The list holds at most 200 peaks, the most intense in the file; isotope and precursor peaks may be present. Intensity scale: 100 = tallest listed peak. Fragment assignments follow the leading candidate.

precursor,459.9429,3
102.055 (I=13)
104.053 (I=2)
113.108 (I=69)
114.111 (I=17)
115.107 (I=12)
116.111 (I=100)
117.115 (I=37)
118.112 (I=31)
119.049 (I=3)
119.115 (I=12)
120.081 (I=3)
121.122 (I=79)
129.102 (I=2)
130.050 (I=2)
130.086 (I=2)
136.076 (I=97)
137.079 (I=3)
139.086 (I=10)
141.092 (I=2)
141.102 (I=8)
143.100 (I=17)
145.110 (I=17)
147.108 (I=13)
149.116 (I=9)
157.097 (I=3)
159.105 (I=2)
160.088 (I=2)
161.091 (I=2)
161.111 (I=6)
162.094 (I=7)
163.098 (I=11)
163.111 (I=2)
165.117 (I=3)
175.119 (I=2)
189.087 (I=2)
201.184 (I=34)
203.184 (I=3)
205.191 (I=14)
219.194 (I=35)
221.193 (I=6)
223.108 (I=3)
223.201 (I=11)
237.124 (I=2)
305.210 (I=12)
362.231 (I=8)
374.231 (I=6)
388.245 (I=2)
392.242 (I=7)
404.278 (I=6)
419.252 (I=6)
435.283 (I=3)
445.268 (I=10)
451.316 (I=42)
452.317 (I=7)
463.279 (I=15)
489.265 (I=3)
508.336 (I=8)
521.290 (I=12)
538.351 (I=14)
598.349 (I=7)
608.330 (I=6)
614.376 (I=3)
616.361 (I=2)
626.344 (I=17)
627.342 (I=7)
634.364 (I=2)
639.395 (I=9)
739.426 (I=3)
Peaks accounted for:
451.316: y1
538.351: y2
639.395: y3
362.231: b1
463.279: b2
626.344: b3
739.426: b4
445.268: b2-H2O
608.330: b3-H2O
435.283: a2
598.349: a3
161.091: int. TS-CO
189.087: int. TS
136.076: imm Y
305.210: tag ion
113.108: reporter ion
114.111: reporter ion
115.107: reporter ion
116.111: reporter ion
117.115: reporter ion
118.112: reporter ion
119.115: reporter ion
121.122: reporter ion
137.079: imm Y M+1
452.317: y1 M+1
627.342: b3 M+1
ID: (+304.21)-GTYLTSK(+304.21)
ID confidence: almost certain, 99%
PTMs: an iTRAQ 8-plex tag on the N-terminus and an iTRAQ 8-plex tag on K7
Monoisotopic mass: 1376.8125 Da
Mass error: -4.1 ppm
Matched intensity: 67%
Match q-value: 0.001
Order taken from the database: none

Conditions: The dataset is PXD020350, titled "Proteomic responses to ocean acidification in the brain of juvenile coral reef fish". In terms of species, the sample is from Acanthochromis polyacanthus. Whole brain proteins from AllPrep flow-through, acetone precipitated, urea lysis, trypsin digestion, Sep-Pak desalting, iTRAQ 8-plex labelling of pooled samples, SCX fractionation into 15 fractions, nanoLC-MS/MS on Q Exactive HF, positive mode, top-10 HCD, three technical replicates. The sample was digested using trypsin. Note that the instrument was Q Exactive HF.